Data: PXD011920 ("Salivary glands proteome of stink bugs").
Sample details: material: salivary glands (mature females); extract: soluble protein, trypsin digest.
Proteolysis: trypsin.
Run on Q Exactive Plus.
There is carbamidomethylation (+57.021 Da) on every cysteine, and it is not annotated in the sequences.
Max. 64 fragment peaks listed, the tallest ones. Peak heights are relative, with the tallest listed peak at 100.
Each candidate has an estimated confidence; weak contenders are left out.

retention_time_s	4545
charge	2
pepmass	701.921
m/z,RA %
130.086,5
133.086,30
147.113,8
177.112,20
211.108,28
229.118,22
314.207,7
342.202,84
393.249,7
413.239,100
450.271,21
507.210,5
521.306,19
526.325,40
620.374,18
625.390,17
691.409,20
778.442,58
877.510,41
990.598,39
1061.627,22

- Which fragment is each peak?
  [(147.113, "y1+ +K"), (393.249, "y3+ +FV"), (450.271, "y4+ +G"), (521.306, "y5+ +A"), (620.374, "y6+ +V"), (691.409, "y7+ +A"), (778.442, "y8+ +S"), (877.510, "y9+ +V"), (990.598, "y10+ +L"), (1061.627, "y11+ +A"), (229.118, "b2+ +[+42.0106]-SV"), (342.202, "b3+ +L"), (413.239, "b4+ +A"), (526.325, "b5+ +L"), (625.390, "b6+ +V"), (130.086, "y1-NH3+"), (211.108, "b2-H2O+"), (314.207, "a3+")]

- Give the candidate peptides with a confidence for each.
  [+42.0106]-SVLALVSAVAGFVK, confident

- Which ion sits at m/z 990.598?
  That's y10+ at m/z 990.598, in other words the last 10 residues (LVSAVAGFVK), charge 1+.